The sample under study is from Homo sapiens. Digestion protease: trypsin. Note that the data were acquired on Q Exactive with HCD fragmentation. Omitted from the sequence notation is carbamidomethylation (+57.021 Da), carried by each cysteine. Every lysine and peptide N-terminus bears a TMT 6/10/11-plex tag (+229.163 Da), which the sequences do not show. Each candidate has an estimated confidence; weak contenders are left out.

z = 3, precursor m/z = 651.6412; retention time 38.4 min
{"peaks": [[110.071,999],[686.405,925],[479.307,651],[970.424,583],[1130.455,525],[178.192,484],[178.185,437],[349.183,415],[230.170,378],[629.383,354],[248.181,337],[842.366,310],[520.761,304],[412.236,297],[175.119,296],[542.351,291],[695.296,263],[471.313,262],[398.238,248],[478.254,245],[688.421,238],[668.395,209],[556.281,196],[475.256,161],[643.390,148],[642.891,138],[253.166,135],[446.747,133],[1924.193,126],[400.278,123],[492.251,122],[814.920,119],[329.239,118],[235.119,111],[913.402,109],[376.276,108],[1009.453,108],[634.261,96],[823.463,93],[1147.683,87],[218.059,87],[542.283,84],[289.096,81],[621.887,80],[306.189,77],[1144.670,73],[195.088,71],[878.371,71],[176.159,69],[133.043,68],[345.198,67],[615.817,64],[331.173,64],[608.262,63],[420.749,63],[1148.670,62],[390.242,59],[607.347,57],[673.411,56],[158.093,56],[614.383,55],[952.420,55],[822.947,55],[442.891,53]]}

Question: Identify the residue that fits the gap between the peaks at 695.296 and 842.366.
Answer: The two peaks differ by 147.070; this matches phenylalanine (F), residue mass 147.068.

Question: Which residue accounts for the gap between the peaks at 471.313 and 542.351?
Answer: The residue matching the gap of 71.038 is alanine (A), residue mass 71.037.

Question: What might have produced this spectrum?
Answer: VAAASGHCGAFSGSDSSR
Confidence in the match: secure, 99%
Other candidates: none

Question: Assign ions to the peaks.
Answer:
* 175.119 = y1
* 349.183 = y3
* 608.262 = y6
* 695.296 = y7
* 842.366 = y8
* 913.402 = y9
* 970.424 = y10
* 1130.455 = y11
* 634.261 = y12 2+
* 329.239 = b1
* 400.278 = b2
* 471.313 = b3
* 542.351 = b4
* 629.383 = b5
* 686.405 = b6
* 823.463 = b7
* 412.236 = b7 2+
* 492.251 = b8 2+
* 520.761 = b9 2+
* 556.281 = b10 2+
* 158.093 = y1-NH3
* 331.173 = y3-H2O
* 952.420 = y10-H2O
* 668.395 = b6-H2O
* 195.088 = GH internal
* 218.059 = CG internal
* 289.096 = CGA internal
* 110.071 = H immonium
* 133.043 = C(cam) immonium
* 230.170 = tag ion

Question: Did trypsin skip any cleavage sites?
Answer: No.

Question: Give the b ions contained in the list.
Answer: b1, b2, b3, b4, b5, b6, b7, b8, b9 and b10.

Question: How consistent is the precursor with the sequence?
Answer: The calculated m/z comes out at 651.6409, for an error of +0.4 ppm.